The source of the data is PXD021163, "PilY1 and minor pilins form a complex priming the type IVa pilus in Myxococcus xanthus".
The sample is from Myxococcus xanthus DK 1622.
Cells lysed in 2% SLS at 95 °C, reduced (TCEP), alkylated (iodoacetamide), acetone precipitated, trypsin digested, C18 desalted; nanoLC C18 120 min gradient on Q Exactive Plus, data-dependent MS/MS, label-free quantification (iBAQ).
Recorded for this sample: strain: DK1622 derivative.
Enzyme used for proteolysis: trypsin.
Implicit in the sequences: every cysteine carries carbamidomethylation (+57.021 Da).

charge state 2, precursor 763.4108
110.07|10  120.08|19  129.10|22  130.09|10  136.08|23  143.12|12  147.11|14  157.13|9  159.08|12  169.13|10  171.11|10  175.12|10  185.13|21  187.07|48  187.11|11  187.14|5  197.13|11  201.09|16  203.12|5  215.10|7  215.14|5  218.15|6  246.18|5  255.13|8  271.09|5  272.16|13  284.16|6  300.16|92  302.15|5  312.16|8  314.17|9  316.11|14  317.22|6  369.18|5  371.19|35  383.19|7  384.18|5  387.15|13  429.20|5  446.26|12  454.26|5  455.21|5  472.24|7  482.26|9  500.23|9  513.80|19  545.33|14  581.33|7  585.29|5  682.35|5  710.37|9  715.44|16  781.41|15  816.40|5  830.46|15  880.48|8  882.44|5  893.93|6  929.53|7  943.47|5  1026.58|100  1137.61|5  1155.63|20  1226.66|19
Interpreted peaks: 147.11 -> y1 | 246.18 -> y2 | 317.22 -> y3 | 446.26 -> y4 | 545.33 -> y5 | 715.44 -> y7 | 830.46 -> y8 | 929.53 -> y9 | 1026.58 -> y10 | 513.80 -> y10 2+ | 1155.63 -> y11 | 1226.66 -> y12 | 187.07 -> b2 | 300.16 -> b3 | 371.19 -> b4 | 500.23 -> b5 | 129.10 -> y1-H2O | 130.09 -> y1-NH3 | 1137.61 -> y11-H2O | 159.08 -> a2 | 272.16 -> a3 | 472.24 -> a5 | 143.12 -> int GI-CO | 157.13 -> int AL-CO | 169.13 -> int PV-CO | 171.11 -> int GI | 185.13 -> int AL | 187.11 -> int VN(+0.98)-CO | 197.13 -> int PV | 201.09 -> int AE | 215.10 -> int VN(+0.98) | 312.16 -> int PVN(+0.98) | 314.17 -> int LAE | 369.18 -> int PVN(+0.98)G | 482.26 -> int PVN(+0.98)GI | 581.33 -> int PVN(+0.98)GIV
Match: DALAEPVN(+0.98)GIVEAVK [99%]
Elemental formula: C67H112N16O24; Calculated mass: 1524.8035 Da; Error: +2.3 ppm; Cleavages seen: 12 of 14; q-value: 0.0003; Neutral mass: 1524.807 Da